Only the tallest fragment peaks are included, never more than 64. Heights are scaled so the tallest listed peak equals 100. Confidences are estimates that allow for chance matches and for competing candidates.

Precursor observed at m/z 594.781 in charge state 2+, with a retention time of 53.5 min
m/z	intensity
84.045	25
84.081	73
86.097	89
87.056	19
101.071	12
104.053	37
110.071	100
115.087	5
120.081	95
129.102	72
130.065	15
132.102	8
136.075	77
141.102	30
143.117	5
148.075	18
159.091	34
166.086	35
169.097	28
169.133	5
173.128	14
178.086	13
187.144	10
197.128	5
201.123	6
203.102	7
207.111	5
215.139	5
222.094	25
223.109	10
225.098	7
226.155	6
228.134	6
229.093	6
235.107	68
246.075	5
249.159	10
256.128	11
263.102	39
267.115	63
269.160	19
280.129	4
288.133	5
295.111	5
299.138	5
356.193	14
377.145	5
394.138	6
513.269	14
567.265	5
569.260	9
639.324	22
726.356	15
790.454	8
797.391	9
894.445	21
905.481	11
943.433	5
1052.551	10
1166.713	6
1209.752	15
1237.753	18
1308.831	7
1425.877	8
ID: MYPASPWSHI (99%)
Modified residues: none; Elemental formula: C56H77N13O14S; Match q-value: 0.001; Protein match: Serine/threonine-protein kinase D2 (PRKD2, Q9BZL6); Taxon: Homo sapiens; Precursor neutral mass: 1187.547 Da; Stretches of unproven order: M1-Y2, P6-W7
What each peak is: {"immonium H": 110.07, "immonium L/I": 86.10, "immonium Y": 136.08, "a2": 267.12, "immonium M": 104.05, "immonium W": 159.09, "y5": 639.32, "y8": 894.45, "y2": 269.16, "y6": 726.36, "y3": 356.19, "internal PAS": 256.13, "y7": 797.39, "y1": 132.10, "b2": 295.11}

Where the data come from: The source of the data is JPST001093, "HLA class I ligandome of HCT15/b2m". The sample material stems from Homo sapiens. HLA class I complexes immunoprecipitated from cells with W6/32 antibody; bound peptides eluted and analysed by LC-MS/MS on a Q Exactive. No protease was used to prepare these peptides. The instrument used was Q Exactive.